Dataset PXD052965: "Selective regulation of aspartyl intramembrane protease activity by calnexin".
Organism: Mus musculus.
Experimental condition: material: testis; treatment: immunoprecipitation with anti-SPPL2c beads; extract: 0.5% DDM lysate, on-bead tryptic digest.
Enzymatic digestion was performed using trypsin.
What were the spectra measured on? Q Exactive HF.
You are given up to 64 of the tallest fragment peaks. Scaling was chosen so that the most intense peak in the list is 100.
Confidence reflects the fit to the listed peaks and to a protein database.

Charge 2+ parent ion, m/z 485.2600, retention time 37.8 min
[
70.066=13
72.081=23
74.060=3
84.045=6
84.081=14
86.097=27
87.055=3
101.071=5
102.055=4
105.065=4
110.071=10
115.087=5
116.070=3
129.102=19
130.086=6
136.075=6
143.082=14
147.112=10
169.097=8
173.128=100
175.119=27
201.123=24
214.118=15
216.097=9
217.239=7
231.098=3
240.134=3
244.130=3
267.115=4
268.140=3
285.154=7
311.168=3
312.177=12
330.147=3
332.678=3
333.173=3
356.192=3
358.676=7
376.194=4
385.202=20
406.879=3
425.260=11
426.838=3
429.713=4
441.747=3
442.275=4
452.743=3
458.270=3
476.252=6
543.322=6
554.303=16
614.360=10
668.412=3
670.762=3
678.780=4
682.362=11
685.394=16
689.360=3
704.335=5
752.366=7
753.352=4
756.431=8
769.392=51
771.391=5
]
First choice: SLSQEIHR (secure, 99%)
Mods: none; Molecular formula: C40H68N14O14; Monoisotopic mass: 968.5039 Da; Backbone bonds with an ion: 7 of 7; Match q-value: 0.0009; Source protein: Tudor domain-containing protein 6 (Tdrd6, P61407); Organism: Mus musculus; Neutral mass: 968.505 Da; Order taken from the database: none
Peak labels:
  175.119 y1
  312.177 y2
  425.260 y3
  554.303 y4
  682.362 y5
  769.392 y6
  385.202 y6²⁺
  441.747 y7²⁺
  201.123 b2
  332.678 y5-H2O²⁺
  333.173 y5-NH3²⁺
  752.366 y6-NH3
  376.194 y6-H2O²⁺
  173.128 a2
  476.252 precursor-H2O²⁺
  216.097 int(SQ)
  84.045 Imm-E-H2O
  86.097 Imm-L/I
  101.071 Imm-Q
  102.055 Imm-E
  110.071 Imm-H